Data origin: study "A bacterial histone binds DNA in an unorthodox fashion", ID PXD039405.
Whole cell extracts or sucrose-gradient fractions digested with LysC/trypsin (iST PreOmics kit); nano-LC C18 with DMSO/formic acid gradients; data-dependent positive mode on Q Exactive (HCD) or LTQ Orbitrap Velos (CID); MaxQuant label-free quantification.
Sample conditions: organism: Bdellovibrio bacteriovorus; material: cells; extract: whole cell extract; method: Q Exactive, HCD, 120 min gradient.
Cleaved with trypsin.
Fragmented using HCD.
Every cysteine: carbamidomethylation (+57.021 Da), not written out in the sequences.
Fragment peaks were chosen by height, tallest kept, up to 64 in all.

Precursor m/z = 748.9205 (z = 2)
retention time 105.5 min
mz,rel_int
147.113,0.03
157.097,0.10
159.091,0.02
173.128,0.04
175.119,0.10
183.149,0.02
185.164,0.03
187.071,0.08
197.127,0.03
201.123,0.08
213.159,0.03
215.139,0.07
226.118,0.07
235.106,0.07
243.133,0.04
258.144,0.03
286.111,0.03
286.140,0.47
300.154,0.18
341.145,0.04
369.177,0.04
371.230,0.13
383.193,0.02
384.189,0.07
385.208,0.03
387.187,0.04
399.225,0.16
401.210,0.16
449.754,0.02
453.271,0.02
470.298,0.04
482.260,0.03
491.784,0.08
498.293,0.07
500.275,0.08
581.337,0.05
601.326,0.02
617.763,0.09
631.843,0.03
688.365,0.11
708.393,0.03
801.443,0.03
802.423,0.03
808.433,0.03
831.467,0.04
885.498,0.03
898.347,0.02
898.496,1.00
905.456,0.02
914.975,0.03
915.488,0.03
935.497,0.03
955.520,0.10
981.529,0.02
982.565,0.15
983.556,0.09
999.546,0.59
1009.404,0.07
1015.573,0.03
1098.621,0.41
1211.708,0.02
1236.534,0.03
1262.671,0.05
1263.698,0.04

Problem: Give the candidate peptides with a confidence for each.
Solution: VGEIVTPISSIPER
Assignment confidence: confident
Close rivals: none in contention

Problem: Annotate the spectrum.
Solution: b2 = 157.097, int VT-28 = 173.128, y1 = 175.119, int IV-28 = 185.164, int GE = 187.071, int VT = 201.123, int IV = 213.159, int EI-28 = 215.139, int EI = 243.133, a3 = 258.144, b3 = 286.140, int GEI = 300.154, a4 = 371.230, y3-17 = 384.189, int PISS = 385.208, b4 = 399.225, y3 = 401.210, y8(2+) = 449.754, a5 = 470.298, b5 = 498.293, y9(2+) = 500.275, b6-18 = 581.337, y5 = 601.326, y6 = 688.365, y7 = 801.443, y8 = 898.496, y9-18 = 981.529, b10 = 983.556, y9 = 999.546, y10 = 1098.621, y11 = 1211.708

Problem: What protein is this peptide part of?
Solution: Mg2+ and Co2+ transporter (corB, Q6MP82, Bdellovibrio bacteriovorus), residues 260 to 273.

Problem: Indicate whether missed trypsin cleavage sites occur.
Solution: Missed cleavages: none.

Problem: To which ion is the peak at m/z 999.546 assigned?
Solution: m/z 999.546, ion y9, the last 9 residues (TPISSIPER), charge 1+.

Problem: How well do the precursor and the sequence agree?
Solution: The calculated value is m/z 748.9196, and the resulting error is +1.2 ppm.